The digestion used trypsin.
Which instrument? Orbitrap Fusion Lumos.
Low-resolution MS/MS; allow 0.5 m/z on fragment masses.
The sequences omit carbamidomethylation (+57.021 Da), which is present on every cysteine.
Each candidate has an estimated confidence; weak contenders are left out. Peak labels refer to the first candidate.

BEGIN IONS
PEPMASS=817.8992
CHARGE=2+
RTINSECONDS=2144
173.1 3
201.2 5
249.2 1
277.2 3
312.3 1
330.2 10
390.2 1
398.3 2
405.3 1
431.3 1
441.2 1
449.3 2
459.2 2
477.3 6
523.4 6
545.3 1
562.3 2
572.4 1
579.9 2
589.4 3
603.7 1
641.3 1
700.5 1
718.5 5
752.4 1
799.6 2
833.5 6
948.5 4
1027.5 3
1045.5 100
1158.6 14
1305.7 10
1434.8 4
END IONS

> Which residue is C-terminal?
That is arginine (R).

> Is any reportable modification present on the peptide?
No, none.

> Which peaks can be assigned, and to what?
[(173.1, "a_2"), (201.2, "b_2"), (330.2, "b_3"), (405.3, "y_3"), (459.2, "b_4-H2O"), (477.3, "b_4"), (523.4, "y_9²⁺"), (589.4, "y_5"), (700.5, "y_6-H2O"), (718.5, "y_6"), (833.5, "y_7"), (948.5, "y_8"), (1027.5, "y_9-H2O"), (1045.5, "y_9"), (1158.6, "y_10"), (1305.7, "y_11"), (1434.8, "y_12")]

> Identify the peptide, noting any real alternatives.
SLEFLPDDEALTER - high

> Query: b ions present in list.
b2, b3 and b4.